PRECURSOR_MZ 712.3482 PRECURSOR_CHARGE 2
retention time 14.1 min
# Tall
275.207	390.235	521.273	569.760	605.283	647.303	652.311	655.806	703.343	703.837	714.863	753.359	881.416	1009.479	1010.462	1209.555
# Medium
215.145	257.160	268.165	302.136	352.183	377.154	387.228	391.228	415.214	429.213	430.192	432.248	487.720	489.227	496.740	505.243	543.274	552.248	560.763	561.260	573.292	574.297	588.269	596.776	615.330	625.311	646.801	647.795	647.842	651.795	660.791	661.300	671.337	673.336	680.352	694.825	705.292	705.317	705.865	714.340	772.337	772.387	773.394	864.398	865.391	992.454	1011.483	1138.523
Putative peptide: LTAEQQTMMDKK, very high, 99%
Modified residues: none | Molecular formula: C58H102N16O21S2 | Theoretical neutral mass: 1422.6847 Da | Explained intensity: 66% | Cleavages seen: 10 of 11 | Neutral mass: 1422.682 Da | Order taken from the database: none
Annotation:
y11^2+: 655.81
y10^2+: 605.28
precursor-NH3^2+: 703.84
y7: 881.42
precursor-H2O^2+: 703.34
y6: 753.36
y5: 652.31
y8: 1009.48
y3: 390.24
y10: 1209.56
y4: 521.27
y2: 275.21
y11-NH3^2+: 647.30
y9^2+: 569.76
y8-NH3: 992.45
b3-H2O: 268.17
y9: 1138.52
b6: 671.34
y11-H2O^2+: 646.80
y9-NH3^2+: 561.26
y8^2+: 505.24
y9-H2O^2+: 560.76
y10-NH3^2+: 596.78
b4: 415.21
b7: 772.39
internal TAEQ: 430.19
internal TAE: 302.14
y7-NH3: 864.40
b5: 543.27

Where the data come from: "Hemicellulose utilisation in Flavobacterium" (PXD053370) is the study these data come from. The sample was prepared from Flavobacterium sp. F52. Sample details: strain: DSM2064 (UW101); material: whole cells; medium: minimal A medium with xyloglucan. Proteolysis: trypsin. Acquisition was done on Orbitrap Fusion.